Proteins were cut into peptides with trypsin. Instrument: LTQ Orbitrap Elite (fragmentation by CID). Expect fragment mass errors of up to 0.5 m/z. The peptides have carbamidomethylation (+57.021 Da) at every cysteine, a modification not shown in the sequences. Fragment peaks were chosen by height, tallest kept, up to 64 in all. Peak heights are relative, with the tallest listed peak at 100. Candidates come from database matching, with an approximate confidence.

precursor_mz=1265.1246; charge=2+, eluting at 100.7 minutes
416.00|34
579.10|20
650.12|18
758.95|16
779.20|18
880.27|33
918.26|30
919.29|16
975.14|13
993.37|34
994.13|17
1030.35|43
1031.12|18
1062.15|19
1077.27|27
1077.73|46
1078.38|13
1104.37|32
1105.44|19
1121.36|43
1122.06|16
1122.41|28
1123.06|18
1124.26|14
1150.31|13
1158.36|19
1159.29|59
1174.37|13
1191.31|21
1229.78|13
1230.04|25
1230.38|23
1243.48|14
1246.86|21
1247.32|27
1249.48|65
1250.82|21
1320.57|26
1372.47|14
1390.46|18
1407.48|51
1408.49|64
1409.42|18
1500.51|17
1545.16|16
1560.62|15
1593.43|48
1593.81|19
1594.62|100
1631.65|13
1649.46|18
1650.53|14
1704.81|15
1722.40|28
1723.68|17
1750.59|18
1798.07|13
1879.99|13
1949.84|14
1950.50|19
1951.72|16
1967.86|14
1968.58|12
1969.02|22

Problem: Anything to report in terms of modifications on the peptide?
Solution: No, nothing to report.

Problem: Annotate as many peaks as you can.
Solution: 416.00 -> y4; 579.10 -> y5; 650.12 -> y6; 779.20 -> y7; 880.27 -> y8; 918.26 -> b8-H2O; 919.29 -> b8-H2O iso1; 993.37 -> y9; 1077.73 -> y19²⁺; 1104.37 -> b9-H2O; 1105.44 -> b9-H2O iso1; 1121.36 -> y10; 1122.41 -> b9; 1159.29 -> y20²⁺; 1191.31 -> b10-H2O; 1249.48 -> y11; 1320.57 -> y12; 1390.46 -> b12-H2O; 1407.48 -> y13; 1408.49 -> b12; 1409.42 -> b12 iso1; 1631.65 -> b14-H2O; 1750.59 -> b15; 1949.84 -> y18-H2O; 1967.86 -> y18

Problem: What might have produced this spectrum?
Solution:
1) VLYWGTSEWSAQQLTEAYAVAR [secure]

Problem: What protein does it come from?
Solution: Alcohol dehydrogenase (A4U53_03580, A0A179BNB9, Rhizobium leguminosarum), residues 146 to 167 (not unique: other genes encoding it, 21).

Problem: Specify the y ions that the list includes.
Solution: y4, y5, y6, y7, y8, y9, y10, y11, y12, y13, y18, y19 and y20.

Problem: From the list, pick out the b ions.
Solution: b9, b12 and b15.